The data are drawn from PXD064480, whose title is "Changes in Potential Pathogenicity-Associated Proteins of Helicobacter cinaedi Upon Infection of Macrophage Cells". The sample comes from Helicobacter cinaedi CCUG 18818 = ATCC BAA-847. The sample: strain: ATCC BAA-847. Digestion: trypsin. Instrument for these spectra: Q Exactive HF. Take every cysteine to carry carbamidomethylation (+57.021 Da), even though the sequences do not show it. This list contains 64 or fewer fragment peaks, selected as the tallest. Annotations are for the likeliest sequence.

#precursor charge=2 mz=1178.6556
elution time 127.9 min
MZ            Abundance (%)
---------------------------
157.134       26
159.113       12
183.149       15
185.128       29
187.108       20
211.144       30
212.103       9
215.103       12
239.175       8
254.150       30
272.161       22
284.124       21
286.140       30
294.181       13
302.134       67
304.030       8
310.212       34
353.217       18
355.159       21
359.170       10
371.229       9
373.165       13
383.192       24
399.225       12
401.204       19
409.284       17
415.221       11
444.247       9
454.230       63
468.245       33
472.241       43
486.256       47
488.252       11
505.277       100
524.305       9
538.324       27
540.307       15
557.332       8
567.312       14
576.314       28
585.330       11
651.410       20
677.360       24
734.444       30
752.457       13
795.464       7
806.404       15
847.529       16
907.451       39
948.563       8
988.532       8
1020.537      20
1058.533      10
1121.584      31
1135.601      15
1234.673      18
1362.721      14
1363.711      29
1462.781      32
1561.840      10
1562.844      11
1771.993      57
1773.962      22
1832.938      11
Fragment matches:
| m/z | ion |
|---|---|
| 294.18 | y2 +FK |
| 505.28 | y4 +PN |
| 576.31 | y5 +A |
| 677.36 | y6 +T |
| 806.40 | y7 +E |
| 907.45 | y8 +T |
| 1020.54 | y9 +I |
| 1121.58 | y10 +T |
| 1234.67 | y11 +L |
| 1363.71 | y12 +E |
| 1462.78 | y13 +V |
| 1561.84 | y14 +V |
| 1771.99 | y16 +PL |
| 185.13 | b2 +AI |
| 272.16 | b3 +S |
| 371.23 | b4 +V |
| 486.26 | b5 +D |
| 585.33 | b6 +V |
| 795.46 | b8 +PL |
| 488.25 | y4-NH3 |
| 254.15 | b3-H2O |
| 353.22 | b4-H2O |
| 468.25 | b5-H2O |
| 567.31 | b6-H2O |
| 157.13 | a2 |
| 557.33 | a6 |
| 159.11 | internal-SV-CO |
| 183.15 | internal-PL-CO |
| 187.11 | internal-SV |
| 211.14 | internal-PL |
| 212.10 | internal-PN |
| 215.10 | internal-VD |
| 284.12 | internal-SVD-H2O |
| 302.13 | internal-SVD |
| 310.21 | internal-VPL |
| 359.17 | internal-PNF |
| 401.20 | internal-SVDV |
| 409.28 | internal-VPLV |
| 415.22 | internal-ISVD |
| 538.32 | internal-PLVVE |
| 651.41 | internal-PLVVEL |
| 1562.84 | y14 iso1 |
Best match: AISVDVPLVVELTITETAPNFK (confidence 0.99)
Modified residues: none | Monoisotopic mass: 2355.2937 Da | Error: +1.2 ppm | Cleavages seen: 17 of 21 | Protein: Elongation factor P (efp, A0AAI8MLU7) | Taxon: Helicobacter cinaedi | Observed mass: 2355.297 Da | Residues whose order the peaks leave open: A1-I2, P7-L8, P19-N20, F21-K22